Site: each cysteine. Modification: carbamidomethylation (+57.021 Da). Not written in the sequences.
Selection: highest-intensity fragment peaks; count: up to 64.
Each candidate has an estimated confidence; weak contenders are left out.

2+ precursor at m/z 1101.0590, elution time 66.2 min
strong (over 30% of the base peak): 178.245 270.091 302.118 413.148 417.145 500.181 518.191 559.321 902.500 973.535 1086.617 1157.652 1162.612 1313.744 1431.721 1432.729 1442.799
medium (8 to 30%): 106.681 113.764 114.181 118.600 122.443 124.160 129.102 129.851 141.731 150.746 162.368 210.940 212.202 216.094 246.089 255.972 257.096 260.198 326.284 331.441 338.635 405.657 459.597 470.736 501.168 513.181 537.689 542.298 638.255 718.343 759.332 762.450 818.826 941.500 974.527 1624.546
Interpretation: [Acetyl]-MNETLQEGVALATEINNALK (confidence 80%)
Neutral mass: 2200.103 Da
Peak identities:
260.198 y2
559.321 y5
902.500 y8
973.535 y9
1086.617 y10
1157.652 y11
1313.744 y13
1442.799 y14
417.145 b3
518.191 b4
759.332 b6
129.102 y1-18
542.298 y5-17
270.091 b2-18
500.181 b4-18
501.168 b4-17

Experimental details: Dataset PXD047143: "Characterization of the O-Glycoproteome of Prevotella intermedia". Organism: Prevotella intermedia ATCC 25611 = DSM 20706. Digestion protease: trypsin. Tandem mass spectra were obtained on Orbitrap Fusion Lumos by means of HCD fragmentation.